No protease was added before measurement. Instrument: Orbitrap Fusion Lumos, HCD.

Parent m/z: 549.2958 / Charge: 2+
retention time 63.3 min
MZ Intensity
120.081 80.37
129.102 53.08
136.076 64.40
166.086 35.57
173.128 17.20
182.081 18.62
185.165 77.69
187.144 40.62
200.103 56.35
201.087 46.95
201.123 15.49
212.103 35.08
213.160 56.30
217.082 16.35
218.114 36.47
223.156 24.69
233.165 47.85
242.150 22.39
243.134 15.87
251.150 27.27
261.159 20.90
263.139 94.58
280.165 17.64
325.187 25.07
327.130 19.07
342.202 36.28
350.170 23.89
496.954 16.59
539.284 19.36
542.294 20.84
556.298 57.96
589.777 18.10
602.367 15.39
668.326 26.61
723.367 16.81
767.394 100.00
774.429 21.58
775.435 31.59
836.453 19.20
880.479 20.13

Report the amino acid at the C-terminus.
A (alanine).

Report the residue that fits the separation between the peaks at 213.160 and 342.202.
They sit 129.042 apart, and that matches glutamate (E) (residue mass 129.043).

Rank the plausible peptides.
#1 VLEVDPNIQA 99%

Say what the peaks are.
[(185.165, "a2"), (200.103, "y2-H2O"), (201.087, "y2-NH3"), (213.160, "b2"), (218.114, "y2"), (325.187, "PNI internal"), (327.130, "DPN internal"), (342.202, "b3"), (542.294, "y5"), (556.298, "b5"), (767.394, "b7"), (880.479, "b8")]

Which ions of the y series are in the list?
y2 and y5.

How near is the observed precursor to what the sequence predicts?
The theoretical value, m/z 549.2955, yields a relative error of +0.6 ppm.

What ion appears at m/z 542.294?
Ion y5 is the peak at m/z 542.294: the last 5 residues (PNIQA), charge 1+.

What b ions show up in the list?
b2, b3, b5, b7 and b8.